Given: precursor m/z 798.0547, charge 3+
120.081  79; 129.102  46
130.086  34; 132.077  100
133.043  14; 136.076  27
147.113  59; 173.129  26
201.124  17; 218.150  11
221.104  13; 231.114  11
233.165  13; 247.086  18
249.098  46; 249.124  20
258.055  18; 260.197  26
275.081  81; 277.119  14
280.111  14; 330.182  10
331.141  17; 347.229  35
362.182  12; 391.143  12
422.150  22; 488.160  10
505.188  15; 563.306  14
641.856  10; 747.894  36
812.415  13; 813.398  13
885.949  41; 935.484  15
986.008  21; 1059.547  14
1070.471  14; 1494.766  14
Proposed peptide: NC(+57.02)FTVFEPDRVTLSYSESLK
Estimated probability: 0.99
Could also be: none found
Modifications: carbamidomethylation on C2; Formula: C106H162N26O35S; Theoretical neutral mass: 2391.1417 Da; Mass error: +0.3 ppm; Matched intensity: 72%; Backbone bonds with an ion: 12 of 19; Protein: Long-chain-fatty-acid--CoA ligase, putative (TDE_0942, Q73P57); Measured neutral mass: 2391.142 Da
Peak assignments: 120.08 (imm. F); 129.10 (y1-H2O); 130.09 (y1-NH3); 133.04 (imm. C(cam)); 136.08 (imm. Y); 147.11 (y1); 173.13 (TV-CO internal); 201.12 (TV internal); 231.11 (FT-H2O internal); 247.09 (a2); 249.12 (FT internal); 258.06 (b2-NH3); 260.20 (y2); 275.08 (b2); 277.12 (FE internal); 347.23 (y3); 422.15 (b3); 505.19 (b4-H2O); 563.31 (y5); 641.86 (y11 2+); 747.89 (y13 2+); 812.42 (y14 2+); 813.40 (y7); 885.95 (y15 2+); 935.48 (y16 2+); 986.01 (y17 2+); 1059.55 (y18 2+)

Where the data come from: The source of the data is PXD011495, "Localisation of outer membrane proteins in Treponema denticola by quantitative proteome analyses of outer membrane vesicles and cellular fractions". Biological source: Treponema denticola ATCC 35405. Enzyme used for proteolysis: trypsin. Acquisition details: instrument Q Exactive, fragmentation HCD.